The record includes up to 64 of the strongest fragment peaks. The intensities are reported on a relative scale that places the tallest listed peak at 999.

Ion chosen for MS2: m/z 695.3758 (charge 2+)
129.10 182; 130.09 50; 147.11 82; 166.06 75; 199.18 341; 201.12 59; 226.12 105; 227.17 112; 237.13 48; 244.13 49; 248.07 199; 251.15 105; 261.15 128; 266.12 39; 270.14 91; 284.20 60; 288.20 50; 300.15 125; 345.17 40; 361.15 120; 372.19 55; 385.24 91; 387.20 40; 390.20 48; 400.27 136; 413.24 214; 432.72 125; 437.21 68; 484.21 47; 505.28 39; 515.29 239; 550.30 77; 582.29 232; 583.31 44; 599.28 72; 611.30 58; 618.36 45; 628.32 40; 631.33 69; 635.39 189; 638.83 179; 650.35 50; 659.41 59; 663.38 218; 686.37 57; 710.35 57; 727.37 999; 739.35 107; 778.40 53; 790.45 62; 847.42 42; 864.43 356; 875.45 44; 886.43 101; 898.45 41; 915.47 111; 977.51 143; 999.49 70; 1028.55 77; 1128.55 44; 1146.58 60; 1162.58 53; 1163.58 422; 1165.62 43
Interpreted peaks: 129.10 = y1-H2O | 130.09 = y1-NH3 | 147.11 = y1 | 199.18 = a2 | 227.17 = b2 | 300.15 = int. LEG | 437.21 = int. HLEG | 582.29 = y10++ | 635.39 = a6 | 638.83 = y11++ | 663.38 = b6 | 686.37 = prec-H2O++ | 710.35 = y6-NH3 | 727.37 = y6 | 1163.58 = y10
Proposed sequence: IIHLEGSYRSSK
ID confidence: 0.80
Alternative assignments: something else 0.20
Neutral mass: 1388.737 Da
Another precursor seems to contribute: SC(cam)LLHQFIENK/2 at m/z 694.85, with 248.07 = b2 | 261.15 = y2 | 361.15 = b3 | 390.20 = y3 | 611.30 = b5 | 650.35 = y5 | 739.35 = b6 | 778.40 = y6 | 915.47 = y7 | 1028.55 = y8 | 1128.55 = b9

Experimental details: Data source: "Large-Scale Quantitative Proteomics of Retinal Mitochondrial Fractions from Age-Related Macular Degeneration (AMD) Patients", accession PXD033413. Sample from Homo sapiens. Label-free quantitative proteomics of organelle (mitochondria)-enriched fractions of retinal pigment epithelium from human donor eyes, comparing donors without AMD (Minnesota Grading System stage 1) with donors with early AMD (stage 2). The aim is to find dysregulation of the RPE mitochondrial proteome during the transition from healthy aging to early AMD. Sample details: material: retinal pigment epithelium, organelle-enriched fraction; clinical group: no AMD (Minnesota Grading System stage 1). The proteins were cleaved with trypsin. Source instrument: Orbitrap Fusion Lumos.